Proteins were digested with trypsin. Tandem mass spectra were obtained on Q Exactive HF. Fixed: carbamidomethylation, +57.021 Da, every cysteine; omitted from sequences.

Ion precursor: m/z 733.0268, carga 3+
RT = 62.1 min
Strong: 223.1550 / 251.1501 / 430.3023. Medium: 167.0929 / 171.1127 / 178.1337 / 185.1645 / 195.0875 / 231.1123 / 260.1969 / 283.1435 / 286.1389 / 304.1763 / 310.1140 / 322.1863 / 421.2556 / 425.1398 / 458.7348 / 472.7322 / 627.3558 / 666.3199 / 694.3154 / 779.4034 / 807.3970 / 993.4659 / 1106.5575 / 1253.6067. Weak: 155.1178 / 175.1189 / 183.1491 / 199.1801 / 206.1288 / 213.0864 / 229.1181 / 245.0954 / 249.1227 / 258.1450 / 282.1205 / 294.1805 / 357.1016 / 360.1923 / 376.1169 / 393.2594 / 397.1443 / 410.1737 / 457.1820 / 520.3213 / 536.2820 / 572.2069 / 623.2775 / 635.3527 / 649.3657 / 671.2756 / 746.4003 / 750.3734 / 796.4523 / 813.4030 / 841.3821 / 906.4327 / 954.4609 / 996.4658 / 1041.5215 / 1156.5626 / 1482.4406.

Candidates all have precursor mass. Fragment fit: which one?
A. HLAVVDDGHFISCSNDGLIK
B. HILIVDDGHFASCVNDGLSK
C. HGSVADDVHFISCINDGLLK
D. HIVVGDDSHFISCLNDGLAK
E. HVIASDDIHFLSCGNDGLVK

The answer is A.

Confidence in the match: secure, 99%
Assigned peaks:
int(GH-CO): 167.0929
int(AV): 171.1127
int(GH): 195.0875
a2: 223.1550
b2: 251.1501
y2: 260.1969
int(DGL): 286.1389
b3-H2O: 304.1763
int(DGH): 310.1140
b3: 322.1863
a4: 393.2594
b4: 421.2556
int(DDGH): 425.1398
y4: 430.3023
int(DGHF): 457.1820
b9++: 472.7322
b5: 520.3213
b6: 635.3527
y7: 746.4003
b7: 750.3734
a8: 779.4034
b8: 807.3970
y8: 906.4327
y9: 993.4659
y10: 1106.5575
y11: 1253.6067